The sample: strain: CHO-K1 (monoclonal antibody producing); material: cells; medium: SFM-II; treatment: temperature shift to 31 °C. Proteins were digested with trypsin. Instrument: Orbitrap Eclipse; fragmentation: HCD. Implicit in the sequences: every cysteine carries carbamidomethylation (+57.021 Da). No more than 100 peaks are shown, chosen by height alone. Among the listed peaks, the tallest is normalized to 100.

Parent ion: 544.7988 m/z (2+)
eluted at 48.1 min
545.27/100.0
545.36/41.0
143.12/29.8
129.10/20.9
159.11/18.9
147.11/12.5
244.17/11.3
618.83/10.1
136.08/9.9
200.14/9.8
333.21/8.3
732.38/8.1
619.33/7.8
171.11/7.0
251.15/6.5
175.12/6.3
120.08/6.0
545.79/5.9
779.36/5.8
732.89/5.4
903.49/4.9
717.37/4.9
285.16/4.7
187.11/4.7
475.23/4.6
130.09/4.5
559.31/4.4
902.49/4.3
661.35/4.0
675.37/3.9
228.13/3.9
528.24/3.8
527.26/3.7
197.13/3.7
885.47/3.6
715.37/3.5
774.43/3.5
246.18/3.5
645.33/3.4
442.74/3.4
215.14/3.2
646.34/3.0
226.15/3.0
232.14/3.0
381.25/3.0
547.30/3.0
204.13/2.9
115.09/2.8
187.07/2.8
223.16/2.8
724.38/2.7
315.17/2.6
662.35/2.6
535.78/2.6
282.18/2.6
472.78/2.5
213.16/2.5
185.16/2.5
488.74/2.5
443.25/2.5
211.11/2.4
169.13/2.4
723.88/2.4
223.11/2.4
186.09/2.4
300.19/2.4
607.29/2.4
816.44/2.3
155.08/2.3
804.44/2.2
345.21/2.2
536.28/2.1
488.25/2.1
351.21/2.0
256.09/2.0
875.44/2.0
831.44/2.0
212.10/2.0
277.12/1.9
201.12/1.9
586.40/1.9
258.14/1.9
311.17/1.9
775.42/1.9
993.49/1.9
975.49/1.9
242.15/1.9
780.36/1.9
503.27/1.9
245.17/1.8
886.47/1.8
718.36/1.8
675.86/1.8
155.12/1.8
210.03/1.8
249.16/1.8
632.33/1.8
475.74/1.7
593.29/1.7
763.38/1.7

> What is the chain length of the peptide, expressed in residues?
Residues: 10.

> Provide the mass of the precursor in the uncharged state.
1087.583 Da. Working: subtract the proton mass 1.00728 from the m/z, then multiply by 2.

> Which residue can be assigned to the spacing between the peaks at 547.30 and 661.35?
Observed difference: 114.05. Matching residue: asparagine (N). Residue mass: 114.04.

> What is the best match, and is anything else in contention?
SVQLNGETLK
How sure: 0.99
Other contenders: none

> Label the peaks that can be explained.
mz,ion
129.10,y1-H2O
130.09,y1-NH3
147.11,y1
159.11,a2
187.11,b2
315.17,b3
442.74,y8-H2O++
443.25,y8-H2O++ 13C
547.30,y5
661.35,y6
662.35,y6 13C
774.43,y7
885.47,y8-NH3
886.47,y8-NH3 13C
902.49,y8
903.49,y8 13C